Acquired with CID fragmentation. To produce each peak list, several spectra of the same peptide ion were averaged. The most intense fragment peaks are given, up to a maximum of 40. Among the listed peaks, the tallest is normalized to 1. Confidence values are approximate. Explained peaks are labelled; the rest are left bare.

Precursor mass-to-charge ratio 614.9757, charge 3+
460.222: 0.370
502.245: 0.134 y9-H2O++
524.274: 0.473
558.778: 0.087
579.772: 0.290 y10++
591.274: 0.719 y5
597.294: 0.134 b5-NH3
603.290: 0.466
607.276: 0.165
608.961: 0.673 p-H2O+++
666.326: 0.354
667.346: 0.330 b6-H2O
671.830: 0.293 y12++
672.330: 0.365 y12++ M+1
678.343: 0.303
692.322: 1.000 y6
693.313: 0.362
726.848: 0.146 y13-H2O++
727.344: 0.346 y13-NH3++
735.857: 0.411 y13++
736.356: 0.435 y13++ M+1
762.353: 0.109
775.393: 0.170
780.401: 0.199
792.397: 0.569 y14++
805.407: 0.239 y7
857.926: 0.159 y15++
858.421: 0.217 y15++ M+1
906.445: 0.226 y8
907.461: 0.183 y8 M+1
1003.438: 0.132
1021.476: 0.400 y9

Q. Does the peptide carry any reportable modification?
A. No, there is none to report.

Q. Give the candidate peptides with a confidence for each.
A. QMLQIAHDTLTNQSSR 99%

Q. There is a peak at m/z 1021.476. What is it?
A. For m/z 1021.476, the assignment is y9: the last 9 residues (DTLTNQSSR), charge 1+.